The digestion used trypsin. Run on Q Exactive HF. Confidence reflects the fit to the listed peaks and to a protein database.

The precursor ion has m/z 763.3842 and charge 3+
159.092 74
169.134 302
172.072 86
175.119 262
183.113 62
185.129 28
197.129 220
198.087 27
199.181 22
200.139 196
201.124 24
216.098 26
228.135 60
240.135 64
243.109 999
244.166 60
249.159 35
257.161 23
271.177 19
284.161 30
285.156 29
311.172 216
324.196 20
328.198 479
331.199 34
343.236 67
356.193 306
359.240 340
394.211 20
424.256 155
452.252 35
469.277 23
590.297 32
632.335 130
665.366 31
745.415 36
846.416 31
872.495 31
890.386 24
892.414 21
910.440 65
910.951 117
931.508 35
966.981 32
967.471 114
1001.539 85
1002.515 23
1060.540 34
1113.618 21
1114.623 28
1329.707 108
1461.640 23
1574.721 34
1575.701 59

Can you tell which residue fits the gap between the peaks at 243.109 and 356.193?
Gap: 113.084 | Match: leucine or isoleucine (L/I) | Residue mass: 113.084

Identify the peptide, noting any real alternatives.
AGNIIEMDDLREWLGTDALR (almost certain, 99%)

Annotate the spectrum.
Imm-W (159.092), int(GN) (172.072), y1 (175.119), int(AL) (185.129), int(NI-28) (200.139), int(NI) (228.135), b3 (243.109), y2-17 (271.177), int(GNI) (285.156), a4 (328.198), b4 (356.193), y3 (359.240), b5-17 (452.252), b5 (469.277), y6 (632.335), y11^2 (665.366), y7 (745.415), y15^2 (910.440), y8 (931.508), y16^2 (966.981), y9 (1060.540)

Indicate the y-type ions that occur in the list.
y1, y3, y6, y7, y8, y9, y11, y15 and y16.

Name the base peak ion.
m/z 243.109, ion b3, the first 3 residues (AGN), charge 1+.